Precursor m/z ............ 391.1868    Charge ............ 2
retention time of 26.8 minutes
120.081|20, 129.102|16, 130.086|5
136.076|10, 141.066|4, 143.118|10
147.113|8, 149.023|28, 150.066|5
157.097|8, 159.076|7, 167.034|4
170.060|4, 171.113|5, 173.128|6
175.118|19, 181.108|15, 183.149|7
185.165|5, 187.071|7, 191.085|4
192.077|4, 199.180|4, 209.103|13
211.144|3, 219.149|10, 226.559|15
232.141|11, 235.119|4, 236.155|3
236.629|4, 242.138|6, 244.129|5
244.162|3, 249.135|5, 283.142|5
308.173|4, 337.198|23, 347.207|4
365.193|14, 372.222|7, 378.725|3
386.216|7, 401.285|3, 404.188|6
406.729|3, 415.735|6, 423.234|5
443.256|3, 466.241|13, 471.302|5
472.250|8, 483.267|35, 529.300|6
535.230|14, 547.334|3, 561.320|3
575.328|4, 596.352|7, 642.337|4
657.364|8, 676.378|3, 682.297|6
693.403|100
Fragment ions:
mz,ion
175.118,y1
232.141,y2
404.188,y4
535.230,y5
682.297,y6
219.149,a2
120.081,imm(F)
Ranking:
* VFMGDGR [80%]
Neutral mass: 780.359 Da

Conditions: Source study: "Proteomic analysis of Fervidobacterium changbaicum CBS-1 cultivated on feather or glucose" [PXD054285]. Species of origin: Fervidobacterium changbaicum. Enzyme: trypsin. The measurements were made on Orbitrap Exploris 480.